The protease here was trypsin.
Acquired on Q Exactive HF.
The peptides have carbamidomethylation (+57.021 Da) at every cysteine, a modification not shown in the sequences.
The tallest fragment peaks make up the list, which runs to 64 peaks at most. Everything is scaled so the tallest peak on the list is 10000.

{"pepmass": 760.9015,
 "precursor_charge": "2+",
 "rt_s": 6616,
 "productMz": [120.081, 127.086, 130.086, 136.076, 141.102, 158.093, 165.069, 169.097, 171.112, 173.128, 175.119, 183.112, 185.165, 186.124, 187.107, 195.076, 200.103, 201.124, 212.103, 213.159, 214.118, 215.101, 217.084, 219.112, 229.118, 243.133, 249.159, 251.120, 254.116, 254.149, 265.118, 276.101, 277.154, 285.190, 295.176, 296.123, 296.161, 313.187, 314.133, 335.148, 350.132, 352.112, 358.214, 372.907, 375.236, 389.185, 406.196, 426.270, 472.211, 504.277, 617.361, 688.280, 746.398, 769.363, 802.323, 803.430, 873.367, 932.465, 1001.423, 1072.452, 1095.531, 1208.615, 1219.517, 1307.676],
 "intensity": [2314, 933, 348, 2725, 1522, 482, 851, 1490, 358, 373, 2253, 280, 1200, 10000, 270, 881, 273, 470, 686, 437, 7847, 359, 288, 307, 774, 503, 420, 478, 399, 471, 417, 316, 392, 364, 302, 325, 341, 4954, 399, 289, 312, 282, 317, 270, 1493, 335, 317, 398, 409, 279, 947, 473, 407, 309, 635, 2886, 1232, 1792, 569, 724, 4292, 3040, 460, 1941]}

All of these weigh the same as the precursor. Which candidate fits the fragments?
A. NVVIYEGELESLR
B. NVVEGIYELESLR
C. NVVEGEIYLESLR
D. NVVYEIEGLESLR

A.

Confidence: confident
Peak assignments: 136.076: Y immonium, 158.093: y1-NH3, 173.128: int SL-CO, 175.119: y1, 183.112: int SL-H2O, 185.165: int VI-CO, 186.124: a2, 201.124: int SL, 213.159: int VI, 214.118: b2, 217.084: int ES, 243.133: int EL, 249.159: int IY-CO, 277.154: int IY, 285.190: a3, 295.176: b3-H2O, 296.161: b3-NH3, 313.187: b3, 350.132: int YEG, 375.236: y3, 406.196: int IYE, 426.270: b4, 504.277: y4, 617.361: y5, 746.398: y6, 803.430: y7, 932.465: y8, 1095.531: y9, 1208.615: y10, 1307.676: y11